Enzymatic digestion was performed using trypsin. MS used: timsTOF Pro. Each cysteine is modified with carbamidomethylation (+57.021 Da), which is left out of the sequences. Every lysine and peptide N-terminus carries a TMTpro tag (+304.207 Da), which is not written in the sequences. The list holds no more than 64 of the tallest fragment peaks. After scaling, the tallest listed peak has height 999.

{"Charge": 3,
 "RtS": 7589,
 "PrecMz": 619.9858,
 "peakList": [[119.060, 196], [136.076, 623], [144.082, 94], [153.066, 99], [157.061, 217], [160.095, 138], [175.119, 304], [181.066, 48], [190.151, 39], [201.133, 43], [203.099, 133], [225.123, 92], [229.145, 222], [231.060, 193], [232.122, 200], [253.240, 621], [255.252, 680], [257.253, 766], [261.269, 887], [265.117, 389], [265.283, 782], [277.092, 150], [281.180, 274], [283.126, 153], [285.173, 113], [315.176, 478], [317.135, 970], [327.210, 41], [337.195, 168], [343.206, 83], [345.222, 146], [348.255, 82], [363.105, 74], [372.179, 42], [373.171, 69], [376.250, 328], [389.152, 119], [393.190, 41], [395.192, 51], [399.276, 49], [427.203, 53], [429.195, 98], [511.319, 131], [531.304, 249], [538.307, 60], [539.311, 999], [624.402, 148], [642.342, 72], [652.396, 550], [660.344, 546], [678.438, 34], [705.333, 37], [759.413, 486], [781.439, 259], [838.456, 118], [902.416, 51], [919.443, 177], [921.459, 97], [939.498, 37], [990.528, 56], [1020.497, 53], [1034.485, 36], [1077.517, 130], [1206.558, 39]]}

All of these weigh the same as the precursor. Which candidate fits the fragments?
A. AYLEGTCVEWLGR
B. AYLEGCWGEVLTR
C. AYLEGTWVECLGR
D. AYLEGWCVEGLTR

A, that is, AYLEGTCVEWLGR.

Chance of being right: 0.99
Peak identities:
Y immonium	136.076
y1	175.119
y3-H2O	327.210
y3	345.222
a1	348.255
b1	376.250
a2	511.319
y4	531.304
b2	539.311
a3	624.402
y5-H2O	642.342
b3	652.396
y5	660.344
y6	759.413
b4	781.439
b5	838.456
y7-NH3	902.416
y7	919.443
b6	939.498
y8	1020.497
y9	1077.517
y10	1206.558